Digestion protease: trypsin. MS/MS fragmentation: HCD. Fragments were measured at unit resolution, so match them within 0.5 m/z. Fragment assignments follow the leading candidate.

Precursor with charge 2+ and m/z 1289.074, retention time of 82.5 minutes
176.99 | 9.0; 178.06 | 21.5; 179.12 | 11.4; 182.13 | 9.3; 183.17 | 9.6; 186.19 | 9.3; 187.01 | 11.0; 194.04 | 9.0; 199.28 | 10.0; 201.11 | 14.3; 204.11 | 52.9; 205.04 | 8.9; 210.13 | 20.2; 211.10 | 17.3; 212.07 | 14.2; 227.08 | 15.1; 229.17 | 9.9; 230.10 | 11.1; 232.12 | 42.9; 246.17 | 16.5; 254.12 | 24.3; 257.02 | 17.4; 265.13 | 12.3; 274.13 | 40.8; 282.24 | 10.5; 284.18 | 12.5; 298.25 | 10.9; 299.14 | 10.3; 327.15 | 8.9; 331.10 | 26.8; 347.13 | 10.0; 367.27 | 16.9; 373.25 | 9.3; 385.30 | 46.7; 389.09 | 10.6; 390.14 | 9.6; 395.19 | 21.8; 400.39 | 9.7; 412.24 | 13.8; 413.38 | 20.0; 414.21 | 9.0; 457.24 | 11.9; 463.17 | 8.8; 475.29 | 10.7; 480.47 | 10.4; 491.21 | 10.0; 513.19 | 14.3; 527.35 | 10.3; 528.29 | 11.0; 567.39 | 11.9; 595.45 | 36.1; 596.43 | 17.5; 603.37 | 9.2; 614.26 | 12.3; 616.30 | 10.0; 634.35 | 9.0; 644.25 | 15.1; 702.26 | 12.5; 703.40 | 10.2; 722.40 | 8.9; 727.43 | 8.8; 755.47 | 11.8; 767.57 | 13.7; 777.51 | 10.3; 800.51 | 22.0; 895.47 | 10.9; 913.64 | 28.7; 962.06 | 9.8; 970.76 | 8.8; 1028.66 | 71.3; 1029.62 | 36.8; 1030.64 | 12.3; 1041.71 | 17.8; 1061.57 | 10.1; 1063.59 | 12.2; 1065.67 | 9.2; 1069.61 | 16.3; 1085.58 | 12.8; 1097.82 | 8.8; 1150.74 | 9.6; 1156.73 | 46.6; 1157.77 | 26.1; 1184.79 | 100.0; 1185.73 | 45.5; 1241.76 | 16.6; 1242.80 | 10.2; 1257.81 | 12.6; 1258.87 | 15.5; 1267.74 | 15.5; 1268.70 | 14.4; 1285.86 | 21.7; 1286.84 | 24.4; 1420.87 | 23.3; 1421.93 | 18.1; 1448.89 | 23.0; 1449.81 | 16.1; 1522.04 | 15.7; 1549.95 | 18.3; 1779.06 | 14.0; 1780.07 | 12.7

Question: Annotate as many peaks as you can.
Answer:
y1: 182.13
b2: 229.17
b3: 385.30
y3: 413.38
b5: 595.45
b5 isotope: 596.43
b6: 755.47
b8: 913.64
y8 or b9: 1028.66
b10: 1085.58
a11: 1156.73
b11: 1184.79
b11 isotope: 1185.73
a12: 1257.81
b12-H2O: 1267.74
b12-H2O isotope: 1268.70
b12: 1285.86
a13: 1420.87
b13: 1448.89
b13 isotope: 1449.81
b14 or y13: 1549.95
b16: 1779.06
b16 isotope: 1780.07

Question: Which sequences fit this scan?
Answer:
  DLRPIC(cam)GTDGVTYTNDC(cam)LLC(cam)AY (0.99)

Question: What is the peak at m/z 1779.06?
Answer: The peak at m/z 1779.06 is assigned to b16, which represents the first 16 residues (DLRPICGTDGVTYTND), charge 1+.

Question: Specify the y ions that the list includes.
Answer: y1 and y3.